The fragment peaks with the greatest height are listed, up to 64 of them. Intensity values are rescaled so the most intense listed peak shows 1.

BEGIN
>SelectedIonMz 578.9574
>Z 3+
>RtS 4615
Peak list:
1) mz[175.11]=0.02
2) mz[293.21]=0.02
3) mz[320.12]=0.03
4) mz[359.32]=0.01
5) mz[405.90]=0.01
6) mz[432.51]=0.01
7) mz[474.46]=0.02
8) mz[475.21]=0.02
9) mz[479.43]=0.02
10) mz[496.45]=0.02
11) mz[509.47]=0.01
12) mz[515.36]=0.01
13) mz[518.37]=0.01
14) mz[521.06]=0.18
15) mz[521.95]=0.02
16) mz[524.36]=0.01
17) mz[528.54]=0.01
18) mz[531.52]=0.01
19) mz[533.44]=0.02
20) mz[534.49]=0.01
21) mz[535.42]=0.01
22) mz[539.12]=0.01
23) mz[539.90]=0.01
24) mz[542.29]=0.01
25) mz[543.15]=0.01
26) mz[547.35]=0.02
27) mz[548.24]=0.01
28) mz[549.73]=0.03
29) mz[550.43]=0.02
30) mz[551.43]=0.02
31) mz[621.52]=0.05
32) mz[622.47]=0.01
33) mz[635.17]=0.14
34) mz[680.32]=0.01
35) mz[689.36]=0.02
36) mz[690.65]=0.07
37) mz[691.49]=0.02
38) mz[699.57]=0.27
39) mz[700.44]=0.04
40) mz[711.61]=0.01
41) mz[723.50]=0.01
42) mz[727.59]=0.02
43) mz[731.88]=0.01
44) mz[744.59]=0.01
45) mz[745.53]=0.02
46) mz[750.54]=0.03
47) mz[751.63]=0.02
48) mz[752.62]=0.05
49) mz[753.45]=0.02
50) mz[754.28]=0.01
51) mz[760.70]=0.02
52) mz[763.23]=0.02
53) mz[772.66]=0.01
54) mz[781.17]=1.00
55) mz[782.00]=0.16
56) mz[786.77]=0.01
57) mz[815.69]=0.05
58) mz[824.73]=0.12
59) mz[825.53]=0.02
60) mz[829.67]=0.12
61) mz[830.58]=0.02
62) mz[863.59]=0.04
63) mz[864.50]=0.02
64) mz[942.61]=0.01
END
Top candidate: SSYENYKLEFDLVK (0.99)
Elemental formula: C80H119N17O26
Intensity explained: 65%
Bonds covered: 8 of 13
Organism: Mesomycoplasma hyopneumoniae
Measured neutral mass: 1733.850 Da
Order not fixed by the main ion series: N5-Y6, F10-K14
Assignments:
ion	m/z
b3-H2O	320.12
y8 2+	496.45
y12 3+	521.06
y5	621.52
y5 iso1	622.47
y10 2+	635.17
y11-H2O 2+	690.65
y11 2+	699.57
y6	750.54
y12 2+	781.17
y13-H2O 2+	815.69
y13 2+	824.73
y7	863.59
y7 iso1	864.50

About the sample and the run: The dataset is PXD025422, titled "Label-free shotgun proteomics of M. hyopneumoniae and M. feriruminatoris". Species listed for the study: Mesomycoplasma hyopneumoniae 232 and Mycoplasma feriruminatoris. Whole-proteome label-free shotgun comparison of a slow-growing mycoplasma (M. hyopneumoniae) and a fast-growing one (M. feriruminatoris) to study proteome features linked to growth rate. Cells of each species were grown in their own medium, lysed with urea or SDS buffer, with two biological replicates per condition and species. The sample: strain: 232; material: cells; medium: Hayflick medium without glucose with 0.5% sodium pyruvate; time: 48 h growth. Digestion was done with trypsin. Instrument = LTQ Orbitrap Velos; fragmentation = CID. Fragment masses are of low resolution, good to about 0.5 m/z.